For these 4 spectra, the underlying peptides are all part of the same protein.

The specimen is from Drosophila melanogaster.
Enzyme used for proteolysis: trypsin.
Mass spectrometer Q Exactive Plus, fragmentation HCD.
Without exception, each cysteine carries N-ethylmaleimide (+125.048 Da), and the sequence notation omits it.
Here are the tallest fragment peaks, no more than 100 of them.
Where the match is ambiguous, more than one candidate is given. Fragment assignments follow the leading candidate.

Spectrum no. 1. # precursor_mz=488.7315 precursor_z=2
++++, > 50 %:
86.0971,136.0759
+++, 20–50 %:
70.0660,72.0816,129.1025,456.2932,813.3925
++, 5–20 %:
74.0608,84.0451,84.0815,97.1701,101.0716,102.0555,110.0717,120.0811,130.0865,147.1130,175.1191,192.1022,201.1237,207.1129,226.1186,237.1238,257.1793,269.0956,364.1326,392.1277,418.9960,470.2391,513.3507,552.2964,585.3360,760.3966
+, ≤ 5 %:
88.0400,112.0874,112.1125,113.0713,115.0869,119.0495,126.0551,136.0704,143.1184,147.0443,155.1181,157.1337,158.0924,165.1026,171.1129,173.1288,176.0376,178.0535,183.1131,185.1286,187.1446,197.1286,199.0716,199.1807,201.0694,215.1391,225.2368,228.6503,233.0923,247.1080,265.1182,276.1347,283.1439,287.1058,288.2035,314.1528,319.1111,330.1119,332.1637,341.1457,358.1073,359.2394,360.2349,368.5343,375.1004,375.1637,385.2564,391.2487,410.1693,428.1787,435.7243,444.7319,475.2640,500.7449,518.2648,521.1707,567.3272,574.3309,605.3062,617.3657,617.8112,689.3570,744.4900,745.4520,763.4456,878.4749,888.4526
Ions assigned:
mz,ion
70.07,P immonium
84.05,E-H2O immonium
86.10,L/I immonium
102.06,E immonium
112.09,R-NH3 immonium
136.08,Y immonium
157.13,int(AI-CO)
158.09,y1-NH3
175.12,y1
185.13,int(AI)
228.65,y4^2
288.20,y2
330.11,int(CE-CO)
358.11,int(CE)
359.24,y3
364.13,a2
392.13,b2
456.29,y4
521.17,b3
567.33,y5-H2O
585.34,y5
813.39,y6
Best hit: YCEPAIR, confident

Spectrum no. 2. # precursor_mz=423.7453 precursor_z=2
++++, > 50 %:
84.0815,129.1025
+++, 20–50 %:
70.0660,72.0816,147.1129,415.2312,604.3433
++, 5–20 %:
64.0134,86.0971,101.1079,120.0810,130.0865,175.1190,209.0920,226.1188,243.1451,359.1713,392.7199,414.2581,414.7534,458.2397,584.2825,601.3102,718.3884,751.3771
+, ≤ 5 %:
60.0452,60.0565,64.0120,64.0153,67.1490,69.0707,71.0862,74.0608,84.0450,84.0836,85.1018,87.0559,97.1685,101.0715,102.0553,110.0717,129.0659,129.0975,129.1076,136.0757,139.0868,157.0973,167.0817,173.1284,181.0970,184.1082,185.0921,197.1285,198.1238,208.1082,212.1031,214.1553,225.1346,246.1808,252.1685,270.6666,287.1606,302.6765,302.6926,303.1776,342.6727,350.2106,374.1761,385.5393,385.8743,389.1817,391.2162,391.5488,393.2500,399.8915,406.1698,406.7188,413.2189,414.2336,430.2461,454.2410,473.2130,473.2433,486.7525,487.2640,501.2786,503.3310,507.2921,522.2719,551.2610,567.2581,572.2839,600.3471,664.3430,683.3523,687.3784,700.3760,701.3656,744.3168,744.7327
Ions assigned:
mz,ion
70.07,P immonium
72.08,V immonium
84.08,K-NH3 immonium
87.06,N immonium
101.11,a1
120.08,F immonium
129.10,y1-H2O
130.09,y1-NH3
147.11,y1
225.13,b2-H2O
226.12,b2-NH3
243.15,b2
246.18,y2
302.68,y5^2
359.17,int(PNF)
393.25,y3
415.23,prec-NH3^2
454.24,b4
458.24,int(PNFV)
473.21,int(NPNF)
507.29,y4
584.28,b5-NH3
601.31,b5
604.34,y5
683.35,b6-NH3
700.38,b6
701.37,y6-NH3
718.39,y6
Best hit: KNPNFVK, confident

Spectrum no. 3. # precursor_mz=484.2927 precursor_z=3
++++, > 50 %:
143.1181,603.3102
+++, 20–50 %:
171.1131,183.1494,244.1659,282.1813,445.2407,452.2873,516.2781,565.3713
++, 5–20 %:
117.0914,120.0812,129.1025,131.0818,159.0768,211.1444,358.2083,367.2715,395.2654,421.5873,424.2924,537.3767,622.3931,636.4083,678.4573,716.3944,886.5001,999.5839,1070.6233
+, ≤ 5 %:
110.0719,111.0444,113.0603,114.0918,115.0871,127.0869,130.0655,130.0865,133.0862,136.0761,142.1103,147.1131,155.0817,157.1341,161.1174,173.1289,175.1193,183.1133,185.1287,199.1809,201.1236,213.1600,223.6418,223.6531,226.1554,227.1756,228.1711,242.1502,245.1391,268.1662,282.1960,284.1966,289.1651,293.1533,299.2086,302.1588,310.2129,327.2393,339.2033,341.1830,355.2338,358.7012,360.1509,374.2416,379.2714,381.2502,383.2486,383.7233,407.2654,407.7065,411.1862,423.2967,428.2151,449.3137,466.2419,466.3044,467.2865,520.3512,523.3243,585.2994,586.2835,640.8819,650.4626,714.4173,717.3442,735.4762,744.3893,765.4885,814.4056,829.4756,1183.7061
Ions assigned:
mz,ion
129.10,y1-H2O
130.09,y1-NH3
131.08,int(SA-CO)
143.12,a2
147.11,y1
157.13,int(LA-CO)
159.08,int(SA)
171.11,b2
173.13,int(IS-CO)
183.11,int(IS-H2O)
183.15,int(PL-CO)
185.13,int(LA)
199.18,int(LI-CO)
201.12,int(IS)
211.14,int(PL)
226.16,y2-H2O
227.18,int(LI)
242.15,int(ALG)
244.17,y2
268.17,b3
282.18,int(PLA)
284.20,int(LGL)
293.15,y6-H2O^2
302.16,y6^2
310.21,int(VPL)
341.18,y3-NH3
355.23,int(LALG)
358.21,y3
358.70,y7^2
360.15,int(SASN)
381.25,b4
395.27,int(PLAL)
424.29,a5
428.22,y4-NH3
445.24,y4
452.29,b5
516.28,y5
537.38,a6
565.37,b6
585.30,y6-H2O
586.28,y6-NH3
603.31,y6
622.39,b7
640.88,y13^2
716.39,y7
735.48,b8
829.48,y8
886.50,y9
999.58,y10
1070.62,y11
1183.71,y12
Best hit: AVPLALGLISASNPK, confident

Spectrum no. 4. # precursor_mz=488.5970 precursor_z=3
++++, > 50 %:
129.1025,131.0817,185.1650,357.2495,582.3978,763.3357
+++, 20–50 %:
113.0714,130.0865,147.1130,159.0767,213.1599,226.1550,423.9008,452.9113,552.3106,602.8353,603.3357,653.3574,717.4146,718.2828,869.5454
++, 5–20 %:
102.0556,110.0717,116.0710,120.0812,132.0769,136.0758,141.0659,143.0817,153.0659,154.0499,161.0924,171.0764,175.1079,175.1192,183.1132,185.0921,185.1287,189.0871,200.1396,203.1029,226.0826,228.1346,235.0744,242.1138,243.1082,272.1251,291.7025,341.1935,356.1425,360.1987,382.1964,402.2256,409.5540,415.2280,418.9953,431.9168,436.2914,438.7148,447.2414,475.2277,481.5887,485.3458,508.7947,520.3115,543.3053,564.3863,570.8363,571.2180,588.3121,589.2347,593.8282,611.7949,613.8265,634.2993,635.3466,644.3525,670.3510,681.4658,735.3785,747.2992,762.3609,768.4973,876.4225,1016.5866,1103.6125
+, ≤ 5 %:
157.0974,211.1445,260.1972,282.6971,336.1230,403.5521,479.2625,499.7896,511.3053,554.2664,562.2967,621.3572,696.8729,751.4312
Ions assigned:
mz,ion
129.10,y1-H2O
130.09,y1-NH3
131.08,a2
141.07,b2-H2O
147.11,y1
159.08,b2
242.11,b3-H2O
260.20,y2
291.70,y5^2
336.12,int(TSM(ox))
357.25,y3
402.23,y11^3
436.29,int(PKPL)
485.35,y4
499.79,y9-H2O^2
508.79,y9^2
520.31,y10-CH4SO^2
543.31,y10-H2O^2
552.31,y10^2
554.27,b11^2
570.84,y11-CH4SO^2
582.40,y5
593.83,y11-H2O^2
602.84,y11^2
603.34,y11^2 iso1
621.36,y12-CH4SO^2
644.35,y12-H2O^2
653.36,y12^2
681.47,y6
696.87,y13^2
768.50,y7
869.55,y8
1016.59,y9
1103.61,y10
Best hit: ASTTSM(ox)TSVPKPLK, confident

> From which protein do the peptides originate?
26S proteasome non-ATPase regulatory subunit 2 (Rpn1, Q9VW54).

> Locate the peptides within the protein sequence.
ASTTSMTSVPKPLK (82-95), YCEPAIR (692-698), AVPLALGLISASNPK (700-714), KNPNFVK (913-919).

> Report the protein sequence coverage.
The protein has 919 residues and they cover 43 of them (5%).